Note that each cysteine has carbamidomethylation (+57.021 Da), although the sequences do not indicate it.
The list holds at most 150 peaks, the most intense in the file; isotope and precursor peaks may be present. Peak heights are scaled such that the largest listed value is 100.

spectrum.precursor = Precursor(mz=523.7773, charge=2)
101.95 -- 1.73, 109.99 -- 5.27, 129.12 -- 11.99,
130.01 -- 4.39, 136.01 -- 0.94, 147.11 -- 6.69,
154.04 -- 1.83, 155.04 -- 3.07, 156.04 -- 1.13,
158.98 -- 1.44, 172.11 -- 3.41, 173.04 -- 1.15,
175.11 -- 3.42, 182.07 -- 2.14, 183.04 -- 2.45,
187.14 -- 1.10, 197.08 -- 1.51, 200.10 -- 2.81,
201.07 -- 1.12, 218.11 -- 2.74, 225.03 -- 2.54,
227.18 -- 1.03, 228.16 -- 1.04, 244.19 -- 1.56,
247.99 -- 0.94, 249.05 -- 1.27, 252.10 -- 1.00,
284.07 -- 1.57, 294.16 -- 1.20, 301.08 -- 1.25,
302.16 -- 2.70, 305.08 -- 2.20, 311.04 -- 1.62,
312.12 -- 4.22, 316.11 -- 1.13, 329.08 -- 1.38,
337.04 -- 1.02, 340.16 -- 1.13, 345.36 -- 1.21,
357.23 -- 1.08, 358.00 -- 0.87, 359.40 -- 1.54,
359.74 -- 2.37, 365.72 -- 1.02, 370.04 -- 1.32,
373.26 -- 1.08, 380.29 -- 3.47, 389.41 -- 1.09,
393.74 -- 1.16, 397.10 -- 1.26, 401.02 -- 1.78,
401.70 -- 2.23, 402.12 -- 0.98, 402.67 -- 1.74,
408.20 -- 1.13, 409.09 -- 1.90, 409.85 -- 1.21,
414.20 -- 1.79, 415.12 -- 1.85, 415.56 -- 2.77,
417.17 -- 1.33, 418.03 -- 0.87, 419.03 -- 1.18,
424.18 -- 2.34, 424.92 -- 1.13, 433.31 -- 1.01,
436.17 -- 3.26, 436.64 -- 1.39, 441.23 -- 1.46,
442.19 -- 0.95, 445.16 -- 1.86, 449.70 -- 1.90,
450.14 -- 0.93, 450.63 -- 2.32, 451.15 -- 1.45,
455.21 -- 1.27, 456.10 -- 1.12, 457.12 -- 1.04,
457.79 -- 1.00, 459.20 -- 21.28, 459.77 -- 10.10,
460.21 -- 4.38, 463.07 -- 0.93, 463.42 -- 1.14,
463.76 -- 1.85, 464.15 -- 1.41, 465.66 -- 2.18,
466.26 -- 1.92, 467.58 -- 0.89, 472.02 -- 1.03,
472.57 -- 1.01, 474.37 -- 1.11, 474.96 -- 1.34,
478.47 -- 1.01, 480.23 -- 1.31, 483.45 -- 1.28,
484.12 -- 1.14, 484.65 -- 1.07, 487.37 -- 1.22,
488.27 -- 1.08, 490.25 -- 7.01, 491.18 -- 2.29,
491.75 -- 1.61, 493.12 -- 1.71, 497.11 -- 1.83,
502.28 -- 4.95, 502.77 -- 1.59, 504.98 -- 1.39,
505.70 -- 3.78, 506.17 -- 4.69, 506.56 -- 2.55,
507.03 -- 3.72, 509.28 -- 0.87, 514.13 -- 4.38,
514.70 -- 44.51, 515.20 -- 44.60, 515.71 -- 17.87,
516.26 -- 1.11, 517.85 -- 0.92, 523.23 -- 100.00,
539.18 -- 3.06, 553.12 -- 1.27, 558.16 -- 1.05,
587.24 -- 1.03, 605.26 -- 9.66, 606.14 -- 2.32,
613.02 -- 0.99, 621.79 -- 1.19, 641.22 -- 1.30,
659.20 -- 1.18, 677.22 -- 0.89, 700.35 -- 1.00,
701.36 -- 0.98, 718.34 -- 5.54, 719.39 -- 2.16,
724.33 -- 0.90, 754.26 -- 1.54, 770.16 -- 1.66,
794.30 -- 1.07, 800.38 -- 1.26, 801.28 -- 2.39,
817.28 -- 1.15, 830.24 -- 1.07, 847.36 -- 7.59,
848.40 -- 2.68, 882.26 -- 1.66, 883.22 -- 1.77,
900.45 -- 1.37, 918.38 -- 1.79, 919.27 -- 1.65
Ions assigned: y1 +K = 147.11; y2 +A = 218.11; y3 +S = 305.08; y4 +K = 433.31; y5 +G = 490.25; y6 +D = 605.26; y7 +L = 718.34; y8 +E = 847.36; y9 2+ +A = 459.77; b3 +QAE = 329.08; y1-H2O = 129.12; y6-H2O = 587.24; y7-H2O = 700.35; b2-H2O = 182.07; b2-NH3 = 183.04; b3-H2O = 311.04; b3-NH3 = 312.12; b5-H2O = 539.18; b7-H2O = 724.33; a3 = 301.08; a4 = 414.20; p-H2O 2+ = 515.20; y5 M+1 = 491.18; y6 M+1 = 606.14; y7 M+1 = 719.39; y8 M+1 = 848.40
Putative peptide: QAELDGKSAK
Reliability: firm
Mods: none
Elemental formula: C43H75N13O17
Calculated mass: 1045.5404 Da
Error: -0.3 ppm
Cleavages seen: 9 of 9
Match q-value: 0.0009
Measured neutral mass: 1045.540 Da
Stretches of unproven order: none

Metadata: The sample is from Homo sapiens. The sample: material: cervical cytology cells (ThinPrep liquid-based sample); method: Orbitrap Fusion Lumos, DDA. Digested with trypsin. Expect fragment mass errors of up to 0.5 m/z.